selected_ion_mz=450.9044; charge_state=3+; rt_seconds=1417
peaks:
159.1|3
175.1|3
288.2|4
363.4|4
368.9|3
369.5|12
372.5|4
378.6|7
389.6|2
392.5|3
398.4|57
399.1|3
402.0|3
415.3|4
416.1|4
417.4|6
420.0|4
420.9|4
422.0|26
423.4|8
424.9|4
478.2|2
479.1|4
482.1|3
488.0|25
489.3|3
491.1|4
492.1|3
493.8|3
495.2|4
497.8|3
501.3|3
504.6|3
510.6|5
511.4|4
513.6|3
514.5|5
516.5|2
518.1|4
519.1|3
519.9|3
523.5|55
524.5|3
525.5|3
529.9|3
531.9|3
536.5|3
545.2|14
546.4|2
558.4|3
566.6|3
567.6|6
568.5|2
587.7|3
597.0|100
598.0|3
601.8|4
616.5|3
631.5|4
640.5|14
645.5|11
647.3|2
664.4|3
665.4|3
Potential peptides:
1) ASFAEKTAQLER (0.99)
Mods: none; Formula: C58H95N17O20; Backbone bonds with an ion: 6 of 11; Observed mass: 1349.691 Da; Order taken from the database: E5-A8, Q9-E11
Peaks accounted for: 159.1: b2, 175.1: y1, 398.4: y10^3, 488.0: y8^2, 523.5: y9^2, 545.2: y4, 597.0: y10^2, 640.5: y11^2

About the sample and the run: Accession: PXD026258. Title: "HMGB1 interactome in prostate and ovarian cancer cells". The sample was taken from Homo sapiens. Digestion enzyme: trypsin. MS2 spectra: CID, acquired on LTQ Orbitrap Velos. MS2 resolution: low (0.5 m/z tolerance).